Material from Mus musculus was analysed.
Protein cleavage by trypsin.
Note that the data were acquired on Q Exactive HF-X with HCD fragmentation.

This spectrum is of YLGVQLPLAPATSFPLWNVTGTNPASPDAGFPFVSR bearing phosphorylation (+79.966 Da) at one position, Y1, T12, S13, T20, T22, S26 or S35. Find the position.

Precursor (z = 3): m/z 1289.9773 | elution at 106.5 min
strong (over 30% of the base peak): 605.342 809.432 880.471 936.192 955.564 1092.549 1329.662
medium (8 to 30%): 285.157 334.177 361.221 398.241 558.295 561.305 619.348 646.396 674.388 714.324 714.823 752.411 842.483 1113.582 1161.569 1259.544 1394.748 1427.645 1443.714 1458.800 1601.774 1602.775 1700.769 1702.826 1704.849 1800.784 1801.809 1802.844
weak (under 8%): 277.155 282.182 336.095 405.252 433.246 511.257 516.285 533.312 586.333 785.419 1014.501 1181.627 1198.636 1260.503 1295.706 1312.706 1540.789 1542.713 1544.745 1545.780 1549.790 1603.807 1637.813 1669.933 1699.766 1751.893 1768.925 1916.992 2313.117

S26 is the site: YLGVQLPLAPATSFPLWNVTGTNPAS(+79.97)PDAGFPFVSR. It is S26, and not T22, that fits y13++ at 714.324, y11 at 1259.544 and y13 at 1427.645. y13++ at 714.324, y11 at 1259.544 and y13 at 1427.645 can be explained by S26 but not by T20. S26 fits y5 at 605.342, y8 at 880.471 and y10 at 1092.549; the alternative, S35, fails to.

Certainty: 98%
Annotation: 277.155 [b2] | 282.182 [internal PLA] | 285.157 [internal GVQ] | 334.177 [b3] | 336.095 [internal PAS(+79.97)] | 361.221 [y3] | 398.241 [internal LGVQ] | 405.252 [a4] | 433.246 [b4] | 533.312 [a5] | 561.305 [b5] | 605.342 [y5] | 646.396 [a6] | 674.388 [b6] | 714.324 [y13++] | 714.823 [y13++ isotope] | 752.411 [y6] | 809.432 [y7] | 880.471 [y8] | 955.564 [b9] | 1092.549 [y10] | 1161.569 [y11-H3PO4] | 1259.544 [y11] | 1329.662 [y13-H3PO4] | 1427.645 [y13] | 1443.714 [y14-H3PO4] | 1458.800 [b14] | 1544.745 [y15-H3PO4] | 1601.774 [y16-H3PO4] | 1602.775 [y16-H3PO4 isotope] | 1699.766 [y16] | 1700.769 [y16 isotope] | 1702.826 [y17-H3PO4] | 1800.784 [y17]